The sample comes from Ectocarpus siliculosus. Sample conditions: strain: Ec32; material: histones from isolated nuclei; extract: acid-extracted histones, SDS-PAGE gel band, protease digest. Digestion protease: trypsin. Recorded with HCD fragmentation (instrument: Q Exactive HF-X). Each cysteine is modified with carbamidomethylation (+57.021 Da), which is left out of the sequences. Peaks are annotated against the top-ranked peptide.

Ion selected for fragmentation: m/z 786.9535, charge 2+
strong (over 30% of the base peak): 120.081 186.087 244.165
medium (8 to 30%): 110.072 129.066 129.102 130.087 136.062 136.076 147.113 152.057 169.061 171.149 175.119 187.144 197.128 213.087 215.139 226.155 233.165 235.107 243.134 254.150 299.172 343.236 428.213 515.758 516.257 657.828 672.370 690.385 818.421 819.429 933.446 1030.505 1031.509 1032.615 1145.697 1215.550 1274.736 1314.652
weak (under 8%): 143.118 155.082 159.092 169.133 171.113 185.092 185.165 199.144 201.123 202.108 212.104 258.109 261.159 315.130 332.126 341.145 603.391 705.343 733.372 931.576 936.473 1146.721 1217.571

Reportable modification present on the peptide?
Negative.

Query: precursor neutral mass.
Neutral mass = 2 × (m/z − 1.00728) = 1571.892 Da.

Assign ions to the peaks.
147.113 y1, 244.165 y2, 343.236 y3, 603.391 y5, 1032.615 y9, 1145.697 y10, 1274.736 y11, 186.087 b2, 299.172 b3, 428.213 b4, 129.102 y1-H2O, 130.087 y1-NH3, 226.155 y2-H2O, 169.061 b2-NH3, 169.133 internal VP-CO, 187.144 internal IT-CO, 197.128 internal VP, 215.139 internal IT, 233.165 internal FL-CO, 243.134 internal IE, 261.159 internal FL, 120.081 F immonium

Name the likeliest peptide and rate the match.
GQIEITTQVFLVPK
Confidence: 99%
Also possible: n/a

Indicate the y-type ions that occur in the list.
y1, y2, y3, y5, y9, y10 and y11.

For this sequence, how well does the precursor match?
The calculated m/z comes out at 786.9534, for an error of +0.1 ppm.

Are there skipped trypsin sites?
No missed sites.

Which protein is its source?
60S acidic ribosomal protein P0 (Esi_0052_0041, D8LP25), residues 113 to 126.